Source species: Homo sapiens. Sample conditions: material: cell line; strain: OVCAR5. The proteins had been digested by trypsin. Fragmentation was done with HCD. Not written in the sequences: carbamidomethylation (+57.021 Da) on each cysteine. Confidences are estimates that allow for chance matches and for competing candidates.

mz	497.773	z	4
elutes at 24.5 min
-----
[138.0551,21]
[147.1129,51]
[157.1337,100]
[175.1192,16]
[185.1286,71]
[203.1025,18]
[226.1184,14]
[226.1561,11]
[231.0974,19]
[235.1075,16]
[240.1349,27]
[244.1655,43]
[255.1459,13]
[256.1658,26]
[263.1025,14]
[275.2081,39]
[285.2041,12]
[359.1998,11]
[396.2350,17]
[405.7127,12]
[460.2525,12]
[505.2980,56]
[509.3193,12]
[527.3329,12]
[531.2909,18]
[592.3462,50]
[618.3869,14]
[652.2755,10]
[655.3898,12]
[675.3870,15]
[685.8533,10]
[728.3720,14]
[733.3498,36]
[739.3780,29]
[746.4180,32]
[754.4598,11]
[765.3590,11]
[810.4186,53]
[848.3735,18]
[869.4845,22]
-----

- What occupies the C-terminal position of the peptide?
  K, that is, lysine.

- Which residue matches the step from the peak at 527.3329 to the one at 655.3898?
  The interval measures 128.0569 and matches glutamine (Q), residue mass 128.0586.

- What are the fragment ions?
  [(147.1129, "y1"), (275.2081, "y2"), (285.2041, "b2"), (505.2980, "y4"), (509.3193, "b4-18"), (527.3329, "b4"), (618.3869, "y5"), (655.3898, "b5"), (685.8533, "b11^2"), (754.4598, "b6"), (869.4845, "b7")]

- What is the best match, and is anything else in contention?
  {"RKIEQVDKEDEITEKK": 0.99}